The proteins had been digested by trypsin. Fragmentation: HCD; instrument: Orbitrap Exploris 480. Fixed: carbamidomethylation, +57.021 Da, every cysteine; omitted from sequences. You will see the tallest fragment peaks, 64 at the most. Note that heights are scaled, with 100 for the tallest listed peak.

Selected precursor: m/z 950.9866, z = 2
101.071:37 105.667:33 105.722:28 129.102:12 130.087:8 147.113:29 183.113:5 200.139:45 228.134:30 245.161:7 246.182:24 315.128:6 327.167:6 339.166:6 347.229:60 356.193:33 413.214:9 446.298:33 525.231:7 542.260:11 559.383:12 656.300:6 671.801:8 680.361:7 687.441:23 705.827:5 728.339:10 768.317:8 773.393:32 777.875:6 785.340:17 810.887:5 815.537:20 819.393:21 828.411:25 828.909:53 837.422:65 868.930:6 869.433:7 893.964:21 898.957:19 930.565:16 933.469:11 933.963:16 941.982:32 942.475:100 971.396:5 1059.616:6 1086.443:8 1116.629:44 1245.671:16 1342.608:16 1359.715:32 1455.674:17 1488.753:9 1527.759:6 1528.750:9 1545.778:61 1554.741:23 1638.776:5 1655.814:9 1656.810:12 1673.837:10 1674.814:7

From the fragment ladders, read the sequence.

The precursor at m/z 950.9866, charge 2+, has a neutral mass of 1899.959 Da.

With water plus a proton (19.018) as the starting point, the y ladder from the C-terminus reads:
y1 147.113: +128.095 = K
y2 246.182: +99.069 = V
y3 347.229: +101.047 = T
y4 446.298: +99.069 = V
y5 559.383: +113.085 = L/I
y 687.441: +128.058 = a gap that may be Q, or A + G (this step gives no order)
y 815.537: +128.096 = K
y 930.565: +115.028 = D
y 1059.616: +129.051 = E
y 1116.629: +57.013 = G
y 1245.671: +129.042 = E
y 1359.715: +114.044 = N
y 1488.753: +129.038 = E
y 1545.778: +57.025 = G
y 1673.837: +128.059 = Q
Taking the last y ion from MH+ leaves 227.13 = a gap that may be A + R, or L/I + N, or Q + V (this step gives no order)

From a start of one proton (1.007), the b ions read from the N-terminal end:
b2 228.134: +227.127 = a gap that may be A + R, or L/I + N, or Q + V (this step gives no order)
b3 356.193: +128.059 = Q
b4 413.214: +57.021 = G
b5 542.260: +129.046 = E
b6 656.300: +114.040 = N
b7 785.340: +129.040 = E
b 1086.443: +301.103 = a gap that may be D + W (this step gives no order)
b 1455.674: +369.231 = an unassigned stretch
b 1554.741: +99.067 = V
From the final b ion to the whole peptide (MH+ minus water): 328.21 = an unassigned stretch

Result: [227.127 Da]QGENEGEDK[128.058 Da]LVTVK, incomplete where a mass is shown. Each L may be isoleucine.

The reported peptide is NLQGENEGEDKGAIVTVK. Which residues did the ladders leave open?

Gap 227.127 -> NL (227.127)
Gap 128.058 -> GA (128.059)
Whole peptide: calculated 1899.954 Da, measured 1899.959.

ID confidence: very high, 99%
What each peak is: 101.071 = imm Q, 129.102 = y_1-H2O+, 130.087 = y_1-NH3+, 147.113 = y_1+, 200.139 = a_2+, 228.134 = b_2+, 246.182 = y_2+, 315.128 = internal QGE, 339.166 = b_3-NH3+, 347.229 = y_3+, 356.193 = b_3+, 413.214 = b_4+, 446.298 = y_4+, 525.231 = b_5-NH3+, 542.260 = b_5+, 559.383 = y_5+, 656.300 = b_6+, 671.801 = b_13++, 680.361 = y_13++, 687.441 = y_7+, 728.339 = b_14++, 768.317 = b_7-NH3+, 773.393 = y_15++, 777.875 = b_15++, 785.340 = b_7+, 815.537 = y_8+, 819.393 = b_16-H2O++, 828.909 = y_16-NH3++, 837.422 = y_16++, 868.930 = b_17-H2O++, 869.433 = b_17-H2O++ isotope, 893.964 = y_17++, 930.565 = y_9+, 941.982 = prec-H2O++, 942.475 = prec-NH3++, 1059.616 = y_10+, 1086.443 = b_10+, 1116.629 = y_11+, 1245.671 = y_12+, 1359.715 = y_13+, 1455.674 = b_14+, 1488.753 = y_14+, 1527.759 = y_15-H2O+, 1528.750 = y_15-NH3+, 1545.778 = y_15+, 1554.741 = b_15+, 1638.776 = b_16-NH3+, 1656.810 = y_16-NH3+, 1673.837 = y_16+